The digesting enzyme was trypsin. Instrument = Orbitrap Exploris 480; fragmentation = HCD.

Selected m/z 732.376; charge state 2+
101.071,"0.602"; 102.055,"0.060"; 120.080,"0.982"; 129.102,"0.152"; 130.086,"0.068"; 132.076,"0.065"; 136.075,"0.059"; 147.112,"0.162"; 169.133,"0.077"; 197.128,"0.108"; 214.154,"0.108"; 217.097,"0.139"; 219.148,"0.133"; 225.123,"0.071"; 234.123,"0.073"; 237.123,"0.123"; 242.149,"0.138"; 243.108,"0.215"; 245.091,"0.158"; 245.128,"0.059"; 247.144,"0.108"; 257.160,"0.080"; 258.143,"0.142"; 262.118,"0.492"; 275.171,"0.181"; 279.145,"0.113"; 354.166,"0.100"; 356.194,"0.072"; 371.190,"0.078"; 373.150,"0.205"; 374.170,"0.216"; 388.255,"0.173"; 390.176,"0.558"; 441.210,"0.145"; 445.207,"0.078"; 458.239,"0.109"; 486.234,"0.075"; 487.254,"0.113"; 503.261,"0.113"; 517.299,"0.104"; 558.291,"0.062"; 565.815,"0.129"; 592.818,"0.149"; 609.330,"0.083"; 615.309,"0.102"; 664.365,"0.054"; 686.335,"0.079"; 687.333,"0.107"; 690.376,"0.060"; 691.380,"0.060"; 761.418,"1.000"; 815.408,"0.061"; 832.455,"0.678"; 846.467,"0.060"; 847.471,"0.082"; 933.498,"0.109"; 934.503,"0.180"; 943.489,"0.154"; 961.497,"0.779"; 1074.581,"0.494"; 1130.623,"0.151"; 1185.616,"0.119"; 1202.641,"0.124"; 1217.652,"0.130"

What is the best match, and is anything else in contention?
FNQLEAPFEIQK
Conf.: confident, 99%
Alternatives: -

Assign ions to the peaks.
101.071 immonium Q, 102.055 immonium E, 120.080 immonium F, 129.102 y1-H2O, 130.086 y1-NH3, 147.112 y1, 214.154 internal QL-CO, 234.123 a2, 242.149 internal QL, 243.108 internal NQ, 245.091 b2-NH3, 245.128 internal PF, 257.160 y2-H2O, 258.143 y2-NH3, 262.118 b2, 275.171 y2, 356.194 internal NQL, 371.190 internal QLE, 373.150 b3-NH3, 374.170 internal PFE, 388.255 y3, 390.176 b3, 445.207 internal EAPF, 486.234 b4-NH3, 487.254 internal PFEI, 503.261 b4, 517.299 y4, 592.818 y10-H2O^2+, 615.309 internal PFEIQ, 664.365 y5, 761.418 y6, 832.455 y7, 943.489 y8-H2O, 961.497 y8, 1074.581 y9, 1185.616 y10-NH3, 1202.641 y10